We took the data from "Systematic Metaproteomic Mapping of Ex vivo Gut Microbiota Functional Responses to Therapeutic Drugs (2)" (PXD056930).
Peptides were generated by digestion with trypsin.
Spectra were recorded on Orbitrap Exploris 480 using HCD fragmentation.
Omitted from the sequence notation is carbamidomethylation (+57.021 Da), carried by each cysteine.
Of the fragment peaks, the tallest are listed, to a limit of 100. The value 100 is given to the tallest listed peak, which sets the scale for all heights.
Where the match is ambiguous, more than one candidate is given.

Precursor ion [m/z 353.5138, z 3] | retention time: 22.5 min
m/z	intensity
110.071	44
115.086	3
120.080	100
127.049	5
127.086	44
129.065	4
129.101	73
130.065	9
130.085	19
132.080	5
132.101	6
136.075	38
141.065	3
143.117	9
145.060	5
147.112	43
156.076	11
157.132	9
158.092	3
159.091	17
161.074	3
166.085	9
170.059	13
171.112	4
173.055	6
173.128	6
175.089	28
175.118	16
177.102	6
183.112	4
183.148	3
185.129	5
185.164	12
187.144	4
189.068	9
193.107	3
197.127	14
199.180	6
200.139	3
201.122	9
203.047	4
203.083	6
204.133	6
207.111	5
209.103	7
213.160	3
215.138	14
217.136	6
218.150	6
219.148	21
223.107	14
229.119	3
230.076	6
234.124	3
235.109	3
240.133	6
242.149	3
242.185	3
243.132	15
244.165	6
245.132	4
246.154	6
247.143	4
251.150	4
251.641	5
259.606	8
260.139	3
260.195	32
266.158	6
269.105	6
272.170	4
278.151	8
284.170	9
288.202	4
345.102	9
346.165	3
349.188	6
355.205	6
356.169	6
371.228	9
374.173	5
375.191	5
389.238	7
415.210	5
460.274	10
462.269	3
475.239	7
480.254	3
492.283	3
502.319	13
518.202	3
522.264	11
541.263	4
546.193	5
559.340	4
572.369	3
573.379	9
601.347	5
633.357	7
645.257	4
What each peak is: y1 at 147.112, y2 at 284.170, y3 at 355.205, y4^2 at 251.641, y5 at 601.347, b2 at 173.055, b3 at 230.076, b4 at 345.102, y1-H2O at 129.101, y1-NH3 at 130.085, y2-H2O at 266.158, a2 at 145.060, int(FAH) at 356.169, immonium H at 110.071, immonium F at 120.080
Top hit: DGGDLVFAHK
Confidence: 99%
Precursor error: +0.3 ppm | Bonds covered: 8 of 9 | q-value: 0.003